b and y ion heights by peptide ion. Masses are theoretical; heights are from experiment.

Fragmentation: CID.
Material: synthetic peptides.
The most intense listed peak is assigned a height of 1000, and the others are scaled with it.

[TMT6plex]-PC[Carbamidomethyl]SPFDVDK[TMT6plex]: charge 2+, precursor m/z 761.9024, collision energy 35
376.276 [810] "y1"
487.254 [120] "b2"
491.303 [90] "y2"
574.286 [210] "b3"
590.371 [720] "y3"
705.398 [70] "y4"
818.407 [50] "b5"
852.466 [40] "y5"
933.434 [1000] "b6"
949.519 [340] "y6"
1032.502 [90] "b7"
1036.551 [110] "y7"
1147.529 [740] "b8"
1196.582 [30] "y8"

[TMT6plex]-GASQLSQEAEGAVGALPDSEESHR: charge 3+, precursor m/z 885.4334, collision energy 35
312.178 [20] "y2"
329.151 [30] "y5++"
358.229 [30] "b2"
399.210 [50] "y3"
445.261 [20] "b3"
478.707 [100] "y8++"
528.253 [40] "y4"
535.249 [100] "y9++"
570.768 [40] "y10++"
573.319 [110] "b4"
599.278 [120] "y11++"
648.813 [70] "y12++"
657.295 [50] "y5"
684.331 [90] "y13++"
686.403 [250] "b5"
712.842 [50] "y14++"
744.327 [140] "y6"
773.435 [160] "b6"
777.363 [20] "y15++"
812.882 [50] "y16++"
859.354 [70] "y7"
877.403 [40] "y17++"
901.494 [110] "b7"
941.432 [10] "y18++"
956.407 [1000] "y8"
984.948 [20] "y19++"
1030.537 [150] "b8"
1041.490 [10] "y20++"
1069.491 [180] "y9"
1101.574 [90] "b9"
1105.520 [20] "y21++"
1140.528 [120] "y10"
1149.036 [20] "y22++"
1184.554 [20] "y23++"
1197.549 [380] "y11"
1230.616 [70] "b10"
1240.591 [130] "b23++"
1287.638 [50] "b11"
1296.618 [120] "y12"
1358.675 [80] "b12"
1367.655 [20] "y13"
1424.676 [30] "y14"
1457.743 [50] "b13"
1514.765 [20] "b14"
1698.886 [20] "b16"

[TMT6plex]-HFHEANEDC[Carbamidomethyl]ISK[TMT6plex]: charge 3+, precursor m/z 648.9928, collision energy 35
326.182 [40] "b3++"
367.229 [70] "b1"
368.715 [30] "y4++"
376.276 [190] "y1"
390.703 [140] "b4++"
426.228 [160] "y5++"
463.308 [1000] "y2"
483.243 [130] "b6++"
514.298 [90] "b2"
547.771 [450] "y7++"
576.392 [320] "y3"
583.290 [10] "y8++"
605.278 [660] "b8++"
651.356 [20] "b3"
685.293 [690] "b9++"
716.340 [20] "y10++"
736.422 [290] "y4"
741.835 [370] "b10++"
780.399 [70] "b4"
785.351 [90] "b11++"
789.875 [20] "y11++"
851.449 [270] "y5"
965.479 [20] "b6"
980.492 [60] "y6"
1094.535 [60] "y7"
1165.572 [20] "y8"
1209.549 [20] "b8"
1294.615 [10] "y9"

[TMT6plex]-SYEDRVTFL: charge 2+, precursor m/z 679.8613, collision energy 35
279.170 [70] "y2"
317.202 [90] "b1"
380.218 [10] "y3"
440.232 [10] "y7++"
440.722 [420] "b5++"
479.286 [10] "y4"
480.266 [110] "b2"
490.256 [60] "b6++"
540.780 [220] "b7++"
609.308 [700] "b3"
614.314 [580] "b8++"
635.388 [1000] "y5"
724.335 [980] "b4"
750.414 [640] "y6"
879.457 [70] "y7"
880.436 [50] "b5"
979.505 [10] "b6"
1042.520 [180] "y8"
1080.552 [30] "b7"

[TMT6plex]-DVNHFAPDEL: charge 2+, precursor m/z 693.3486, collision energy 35
261.145 [10] "y2"
345.197 [20] "b1"
376.171 [10] "y3"
421.722 [80] "b5++"
444.266 [20] "b2"
457.240 [210] "b6++"
473.224 [570] "y4"
505.766 [10] "b7++"
544.261 [200] "y5"
558.308 [90] "b3"
563.280 [190] "b8++"
627.801 [470] "b9++"
695.367 [40] "b4"
828.389 [20] "y7"
842.436 [330] "b5"
913.473 [1000] "b6"

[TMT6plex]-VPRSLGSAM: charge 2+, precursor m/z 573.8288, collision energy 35
221.095 [40] "y2"
329.239 [360] "b1"
335.216 [50] "b4++"
365.149 [10] "y4"
391.758 [30] "b5++"
409.713 [10] "y8++"
420.269 [50] "b6++"
426.291 [10] "b2"
463.785 [170] "b7++"
478.233 [20] "y5"
499.303 [320] "b8++"
582.393 [20] "b3"
669.424 [20] "b4"
721.366 [10] "y7"
782.509 [30] "b5"
818.419 [1000] "y8"
839.530 [20] "b6"
926.562 [40] "b7"
997.599 [40] "b8"

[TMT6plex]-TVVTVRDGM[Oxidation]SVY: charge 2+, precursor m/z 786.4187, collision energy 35
331.218 [143] "b1"
430.286 [286] "b2"
500.803 [1000] "b7++"
529.355 [286] "b3"
630.402 [143] "b4"
646.348 [286] "b10++"
695.882 [857] "b11++"
729.471 [143] "b5"
1000.599 [143] "b7"
1043.483 [143] "y9"
1142.551 [286] "y10"
1241.620 [143] "y11"

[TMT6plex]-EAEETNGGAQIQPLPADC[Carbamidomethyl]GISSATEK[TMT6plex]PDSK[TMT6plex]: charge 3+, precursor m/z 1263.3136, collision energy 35
359.213 [20] "b1"
376.276 [20] "y1"
430.250 [30] "b2"
463.308 [260] "y2"
516.826 [60] "y5++"
559.292 [80] "b3"
578.335 [10] "y3"
581.348 [10] "y6++"
631.871 [20] "y7++"
667.390 [20] "y8++"
675.387 [240] "y4"
688.335 [140] "b4"
710.906 [30] "y9++"
754.422 [90] "y10++"
789.383 [60] "b5"
839.475 [30] "y12++"
903.426 [130] "b6"
919.490 [510] "y13++"
960.447 [50] "b7"
977.004 [110] "y14++"
1017.469 [110] "b8"
1032.645 [130] "y5"
1061.049 [1000] "y16++"
1088.506 [200] "b9"
1117.591 [20] "y17++"
1161.688 [30] "y6"
1166.117 [840] "y18++"
1216.564 [300] "b10"
1230.146 [60] "y19++"
1286.688 [30] "y20++"
1329.648 [360] "b11"
1333.773 [30] "y8"
1350.718 [30] "y21++"
1386.236 [10] "y22++"
1414.747 [30] "y23++"
1420.805 [60] "y9"
1443.258 [100] "y24++"
1457.707 [450] "b12"
1507.837 [120] "y10"
1550.803 [20] "y26++"
1554.760 [30] "b13"
1557.277 [200] "b26++"
1663.317 [240] "b28++"
1667.844 [230] "b14"
1677.942 [20] "y12"
1679.845 [10] "y28++"
1835.934 [10] "b16"
1837.973 [60] "y13"
1950.961 [50] "b17"
1953.000 [50] "y14"

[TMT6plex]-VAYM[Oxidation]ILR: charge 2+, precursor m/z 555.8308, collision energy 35
175.119 [580] "y1"
288.203 [60] "y2"
329.239 [640] "b1"
356.197 [80] "y5++"
400.276 [310] "b2"
401.287 [110] "y3"
548.323 [390] "y4"
563.339 [280] "b3"
710.374 [550] "b4"
711.386 [350] "y5"
782.423 [810] "y6"
823.459 [1000] "b5"
936.543 [950] "b6"

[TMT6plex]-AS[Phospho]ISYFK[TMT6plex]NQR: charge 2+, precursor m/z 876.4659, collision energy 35
301.207 [170] "b1"
303.178 [30] "y2"
417.220 [170] "y3"
468.206 [110] "b2"
542.809 [50] "y6++"
581.290 [50] "b3"
586.325 [130] "y7++"
642.867 [180] "y8++"
668.322 [40] "b4"
726.366 [160] "y9++"
774.478 [410] "y4"
789.410 [250] "b9++"
831.385 [160] "b5"
921.547 [520] "y5"
978.453 [170] "b6"
1084.610 [520] "y6"
1171.642 [1000] "y7"
1284.726 [810] "y8"
1335.711 [140] "b7"
1449.754 [80] "b8"
1451.724 [100] "y9"
1577.813 [190] "b9"